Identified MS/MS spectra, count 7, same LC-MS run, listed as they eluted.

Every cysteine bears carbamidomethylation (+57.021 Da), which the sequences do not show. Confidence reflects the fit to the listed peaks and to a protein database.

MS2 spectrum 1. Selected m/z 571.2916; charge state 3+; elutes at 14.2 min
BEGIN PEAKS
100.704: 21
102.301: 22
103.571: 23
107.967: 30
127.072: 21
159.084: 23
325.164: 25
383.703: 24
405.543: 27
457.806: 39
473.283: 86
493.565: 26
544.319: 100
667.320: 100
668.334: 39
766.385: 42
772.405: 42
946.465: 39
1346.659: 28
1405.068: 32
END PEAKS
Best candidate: RHGASSAVSSNNAGAAVR (prob. 90%)
Elemental formula: C67H114N28O25
Theoretical neutral mass: 1710.8510 Da
Order not shown by the fragments: R1-A7, G14-R18
Identified fragments: {"473.283": "y5", "544.319": "y6", "772.405": "y8", "946.465": "y10", "667.320": "b7", "766.385": "b8", "383.703": "b8(2+)", "325.164": "b7-H2O(2+)"}

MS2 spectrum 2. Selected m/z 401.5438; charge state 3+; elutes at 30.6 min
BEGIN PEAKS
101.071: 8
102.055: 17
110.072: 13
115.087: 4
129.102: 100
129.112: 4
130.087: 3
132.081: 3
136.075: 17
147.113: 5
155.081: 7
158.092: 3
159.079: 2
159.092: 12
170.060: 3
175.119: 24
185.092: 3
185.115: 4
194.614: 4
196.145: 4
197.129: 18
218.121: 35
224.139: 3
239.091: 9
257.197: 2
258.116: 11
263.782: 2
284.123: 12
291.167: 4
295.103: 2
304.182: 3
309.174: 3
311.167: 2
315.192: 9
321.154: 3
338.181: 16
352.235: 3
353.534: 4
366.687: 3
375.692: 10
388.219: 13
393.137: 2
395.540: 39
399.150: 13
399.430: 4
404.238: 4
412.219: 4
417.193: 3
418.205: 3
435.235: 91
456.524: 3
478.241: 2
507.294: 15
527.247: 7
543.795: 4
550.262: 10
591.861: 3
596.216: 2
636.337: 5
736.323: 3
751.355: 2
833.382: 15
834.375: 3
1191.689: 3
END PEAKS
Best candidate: QLKPGEDPYR (prob. 99%)
Elemental formula: C53H83N15O17
Theoretical neutral mass: 1201.6091 Da
Order not shown by the fragments: Q1-K3, G5-E6
Identified fragments: {"175.119": "y1", "338.181": "y2", "435.235": "y3", "218.121": "y3(2+)", "550.262": "y4", "736.323": "y6", "833.382": "y7", "417.193": "y7(2+)", "158.092": "y1-NH3", "321.154": "y2-NH3", "418.205": "y3-NH3", "224.139": "b2-H2O", "352.235": "b3-H2O", "507.294": "b5-NH3", "636.337": "b6-NH3", "751.355": "b7-NH3", "375.692": "b7-H2O(2+)", "101.071": "a1", "395.540": "prec-H2O(3+)", "155.081": "internal PG", "284.123": "internal PGE", "399.150": "internal PGED", "412.219": "internal KPGE", "102.055": "E immonium", "129.112": "R immonium", "136.075": "Y immonium"}

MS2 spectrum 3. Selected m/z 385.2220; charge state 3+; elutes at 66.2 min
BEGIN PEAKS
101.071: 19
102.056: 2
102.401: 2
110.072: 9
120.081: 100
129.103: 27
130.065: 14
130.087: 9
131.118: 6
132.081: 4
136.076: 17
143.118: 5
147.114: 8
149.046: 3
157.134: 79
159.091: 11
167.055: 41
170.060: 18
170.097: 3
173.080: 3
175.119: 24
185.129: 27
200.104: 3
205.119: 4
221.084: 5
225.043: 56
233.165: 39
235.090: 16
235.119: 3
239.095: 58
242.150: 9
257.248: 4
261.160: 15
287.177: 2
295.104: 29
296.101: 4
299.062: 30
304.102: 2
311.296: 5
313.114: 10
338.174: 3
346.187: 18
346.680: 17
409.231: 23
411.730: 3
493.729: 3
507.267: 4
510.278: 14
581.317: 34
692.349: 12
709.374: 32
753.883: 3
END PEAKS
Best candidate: ALFLQATPHR (prob. 99%)
Elemental formula: C53H84N16O13
Theoretical neutral mass: 1152.6404 Da
Order not shown by the fragments: A1-L2, P8-H9
Identified fragments: {"175.119": "y1", "409.231": "y3", "205.119": "y3(2+)", "510.278": "y4", "581.317": "y5", "709.374": "y6", "411.730": "y7(2+)", "185.129": "b2", "692.349": "y6-NH3", "346.187": "y6-H2O(2+)", "346.680": "y6-NH3(2+)", "157.134": "a2", "200.104": "internal QA", "233.165": "internal LF-CO", "235.119": "internal PH", "242.150": "internal LQ", "261.160": "internal LF", "101.071": "Q immonium", "110.072": "H immonium", "120.081": "F immonium"}

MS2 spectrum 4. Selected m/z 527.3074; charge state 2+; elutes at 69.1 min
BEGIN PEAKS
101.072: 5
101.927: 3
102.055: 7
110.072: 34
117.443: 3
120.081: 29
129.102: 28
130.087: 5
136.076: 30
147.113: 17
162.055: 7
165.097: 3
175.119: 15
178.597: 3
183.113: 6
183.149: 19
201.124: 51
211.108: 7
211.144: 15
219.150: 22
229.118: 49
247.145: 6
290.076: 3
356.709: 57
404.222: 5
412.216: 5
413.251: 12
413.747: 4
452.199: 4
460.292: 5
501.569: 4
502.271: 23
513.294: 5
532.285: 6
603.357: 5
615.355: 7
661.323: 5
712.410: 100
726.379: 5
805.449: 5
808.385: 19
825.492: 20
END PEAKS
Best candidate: EVLPIQQAR (prob. 99%)
Elemental formula: C46H80N14O14
Theoretical neutral mass: 1052.5978 Da
Order not shown by the fragments: E1-V2, Q6-A8
Identified fragments: {"175.119": "y1", "502.271": "y4", "615.355": "y5", "712.410": "y6", "356.709": "y6(2+)", "825.492": "y7", "413.251": "y7(2+)", "229.118": "b2", "211.108": "b2-H2O", "102.055": "a1", "201.124": "a2", "183.149": "internal LP-CO", "211.144": "internal LP", "101.072": "Q immonium"}

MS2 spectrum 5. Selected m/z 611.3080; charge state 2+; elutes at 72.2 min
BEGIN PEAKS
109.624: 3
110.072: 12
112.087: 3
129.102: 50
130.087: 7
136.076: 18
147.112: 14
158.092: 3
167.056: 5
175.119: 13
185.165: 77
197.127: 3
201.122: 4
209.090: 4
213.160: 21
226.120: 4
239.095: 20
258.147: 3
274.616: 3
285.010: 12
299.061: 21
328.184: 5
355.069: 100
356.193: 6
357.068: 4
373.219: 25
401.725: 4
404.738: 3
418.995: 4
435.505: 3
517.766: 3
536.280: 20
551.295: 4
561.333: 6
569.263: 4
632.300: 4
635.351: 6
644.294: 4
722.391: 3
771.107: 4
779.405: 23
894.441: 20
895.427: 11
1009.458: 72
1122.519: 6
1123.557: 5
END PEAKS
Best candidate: VLDDGSVYPTR (prob. 99%)
Elemental formula: C53H84N14O19
Theoretical neutral mass: 1220.6037 Da
Order not shown by the fragments: V1-L2, P9-T10
Identified fragments: {"175.119": "y1", "373.219": "y3", "536.280": "y4", "635.351": "y5", "722.391": "y6", "779.405": "y7", "894.441": "y8", "1009.458": "y9", "213.160": "b2", "328.184": "b3", "158.092": "y1-NH3", "356.193": "y3-NH3", "569.263": "b6-H2O", "185.165": "a2", "112.087": "R-NH3 immonium", "136.076": "Y immonium"}

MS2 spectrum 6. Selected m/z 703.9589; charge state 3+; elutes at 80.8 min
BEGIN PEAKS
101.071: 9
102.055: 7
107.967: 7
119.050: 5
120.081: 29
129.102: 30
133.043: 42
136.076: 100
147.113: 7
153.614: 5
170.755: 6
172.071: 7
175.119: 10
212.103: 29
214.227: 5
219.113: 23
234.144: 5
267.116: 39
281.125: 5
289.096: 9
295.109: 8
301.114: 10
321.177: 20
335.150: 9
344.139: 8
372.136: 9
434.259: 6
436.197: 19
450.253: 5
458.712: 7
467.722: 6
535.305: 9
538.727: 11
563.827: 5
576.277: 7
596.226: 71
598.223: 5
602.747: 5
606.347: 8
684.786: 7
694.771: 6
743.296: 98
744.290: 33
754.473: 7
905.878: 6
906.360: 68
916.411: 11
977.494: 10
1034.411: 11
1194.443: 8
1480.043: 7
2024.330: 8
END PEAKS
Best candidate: NGEKFEPNCQYFCTCR (prob. 99%)
Elemental formula: C88H128N26O29S3
Theoretical neutral mass: 2108.8503 Da
Order not shown by the fragments: N1-G2, K4-F5, E6-N8
Identified fragments: {"175.119": "y1", "335.150": "y2", "436.197": "y3", "596.226": "y4", "743.296": "y5", "906.360": "y6", "1034.411": "y7", "1194.443": "y8", "172.071": "b2", "301.114": "b3", "576.277": "b5", "916.411": "b8", "458.712": "b8(2+)", "538.727": "b9(2+)", "602.747": "b10(2+)", "694.771": "y10-NH3(2+)", "212.103": "internal PN", "289.096": "internal CQ", "372.136": "internal PNC", "101.071": "Q immonium", "102.055": "E immonium", "120.081": "F immonium", "133.043": "C(cam) immonium", "136.076": "Y immonium"}

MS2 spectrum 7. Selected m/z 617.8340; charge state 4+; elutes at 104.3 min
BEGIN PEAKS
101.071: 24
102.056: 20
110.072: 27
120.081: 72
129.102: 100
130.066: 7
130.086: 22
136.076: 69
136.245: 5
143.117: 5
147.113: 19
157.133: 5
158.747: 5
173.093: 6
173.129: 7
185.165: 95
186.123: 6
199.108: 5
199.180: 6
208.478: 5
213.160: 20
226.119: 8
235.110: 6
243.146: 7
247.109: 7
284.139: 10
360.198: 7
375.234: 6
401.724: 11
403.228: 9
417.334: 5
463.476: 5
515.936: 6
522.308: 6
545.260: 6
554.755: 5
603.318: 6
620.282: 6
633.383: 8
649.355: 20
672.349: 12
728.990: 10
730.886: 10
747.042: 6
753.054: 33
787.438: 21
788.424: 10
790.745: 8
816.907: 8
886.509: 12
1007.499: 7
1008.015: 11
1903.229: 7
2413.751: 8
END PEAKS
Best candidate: VIGGKPANVGDYPWQVAIKDGQR (prob. 90%)
Elemental formula: C111H174N32O32
Theoretical neutral mass: 2467.2972 Da
Order not shown by the fragments: V1-I2, G3-K5, P6-V9, G10-D11, P13-Q15, A17-I18, K19-D20, G21-R23
Identified fragments: {"360.198": "y3", "603.318": "y5", "787.438": "y7", "886.509": "y8", "649.355": "y11(2+)", "730.886": "y12(2+)", "816.907": "y14(2+)", "1007.499": "y18(2+)", "213.160": "b2", "185.165": "a2", "243.146": "internal GGK", "101.071": "Q immonium", "136.076": "Y immonium"}

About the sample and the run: The sample material stems from Mus musculus. The study explores proteome changes in the cerebrospinal fluid of APPPS1 transgenic mice, a model of β-amyloidosis, across age and disease. The aim is to relate cerebrospinal fluid protein changes to disease-state microglia signatures. Protease: trypsin. The mass spectrometer used was Q Exactive, with HCD as the fragmentation method.